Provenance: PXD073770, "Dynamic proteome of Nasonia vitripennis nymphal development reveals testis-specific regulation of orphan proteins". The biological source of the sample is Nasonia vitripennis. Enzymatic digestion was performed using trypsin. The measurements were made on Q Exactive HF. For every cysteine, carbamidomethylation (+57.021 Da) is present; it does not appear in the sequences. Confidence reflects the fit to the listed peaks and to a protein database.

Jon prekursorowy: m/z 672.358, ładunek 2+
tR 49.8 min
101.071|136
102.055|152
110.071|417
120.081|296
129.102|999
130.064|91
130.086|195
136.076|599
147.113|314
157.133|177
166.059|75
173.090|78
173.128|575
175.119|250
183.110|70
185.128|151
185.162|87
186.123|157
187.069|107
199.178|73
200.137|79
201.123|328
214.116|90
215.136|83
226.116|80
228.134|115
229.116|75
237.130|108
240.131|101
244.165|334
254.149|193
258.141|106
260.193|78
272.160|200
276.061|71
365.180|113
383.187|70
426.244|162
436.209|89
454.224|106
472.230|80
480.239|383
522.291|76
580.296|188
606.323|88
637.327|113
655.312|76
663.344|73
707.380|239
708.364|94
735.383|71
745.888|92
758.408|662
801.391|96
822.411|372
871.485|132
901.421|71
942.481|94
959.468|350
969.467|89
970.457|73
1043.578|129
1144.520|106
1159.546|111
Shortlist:
#1 ALSLHDTFINGR (confidence 99%)
Modifications: none; Formula: C59H94N18O18; Matched intensity: 33%; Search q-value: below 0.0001; From protein: RRM domain-containing protein (A0A7M7H1Y0); Residues: 502-513; Species: Nasonia vitripennis; Observed mass: 1342.701 Da; Stretches of unproven order: A1-L2, T7-G11
Fragment annotation: 110.071 [Imm-H] | 120.081 [Imm-F] | 157.133 [a2] | 175.119 [y1] | 185.128 [b2] | 244.165 [a3] | 254.149 [b3-H2O] | 272.160 [b3] | 480.239 [y8(2+)] | 580.296 [y10(2+)] | 637.327 [b6] | 663.344 [prec-H2O(2+)] | 707.380 [y6] | 822.411 [y7] | 959.468 [y8]